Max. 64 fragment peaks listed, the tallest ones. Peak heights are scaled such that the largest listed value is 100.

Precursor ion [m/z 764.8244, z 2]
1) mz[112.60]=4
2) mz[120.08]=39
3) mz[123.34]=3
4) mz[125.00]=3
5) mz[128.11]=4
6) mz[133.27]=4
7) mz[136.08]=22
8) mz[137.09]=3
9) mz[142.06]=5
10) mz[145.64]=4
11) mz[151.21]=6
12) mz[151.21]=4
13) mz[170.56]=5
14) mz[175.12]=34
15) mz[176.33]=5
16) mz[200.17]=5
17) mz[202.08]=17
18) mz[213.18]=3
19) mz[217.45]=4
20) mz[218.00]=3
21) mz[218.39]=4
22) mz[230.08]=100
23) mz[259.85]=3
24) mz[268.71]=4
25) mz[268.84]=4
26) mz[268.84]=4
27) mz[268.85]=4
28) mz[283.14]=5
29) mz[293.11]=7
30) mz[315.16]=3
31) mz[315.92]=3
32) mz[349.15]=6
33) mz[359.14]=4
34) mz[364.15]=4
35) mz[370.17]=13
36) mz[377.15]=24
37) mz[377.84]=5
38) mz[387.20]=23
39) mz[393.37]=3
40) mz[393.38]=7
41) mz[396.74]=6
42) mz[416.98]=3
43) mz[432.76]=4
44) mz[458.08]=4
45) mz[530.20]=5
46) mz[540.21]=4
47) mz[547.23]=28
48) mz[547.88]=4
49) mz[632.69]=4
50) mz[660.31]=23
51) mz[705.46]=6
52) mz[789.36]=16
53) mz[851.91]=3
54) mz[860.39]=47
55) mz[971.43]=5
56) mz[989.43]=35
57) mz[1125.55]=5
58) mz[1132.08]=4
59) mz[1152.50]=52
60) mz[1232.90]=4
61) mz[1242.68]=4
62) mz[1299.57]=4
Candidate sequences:
1. [Carbamidomethyl]-DGFYEAELC[Carbamidomethyl]PDR (65%)
2. D[Carbamidomethyl]GFYEAELC[Carbamidomethyl]PDR (10%)
3. anything else (25%)
Measured neutral mass: 1527.634 Da
Fragment ions, taking the likeliest candidate:
120.08,immonium F
136.08,immonium Y
175.12,y1
202.08,a2
230.08,b2
293.11,internal YE
349.15,a3
359.14,b3-H2O
364.15,internal YEA
370.17,y3-NH3
377.15,b3
387.20,y3
530.20,y4-NH3
540.21,b4
547.23,y4
660.31,y5
789.36,y6
860.39,y7
971.43,y8-H2O
989.43,y8
1152.50,y9
1299.57,y10

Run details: The sample originates from Homo sapiens. Sample details: strain: U2OS expressing HA-RelA; material: HA-RelA immunoprecipitate from cell lysate; genotype: stable HA-RelA expression; extract: TiO2 phosphopeptide enrichment; medium: DMEM with 10% fetal bovine serum. The peptides result from digestion with trypsin. The spectra come from Q Exactive HF, and fragmentation was by CID.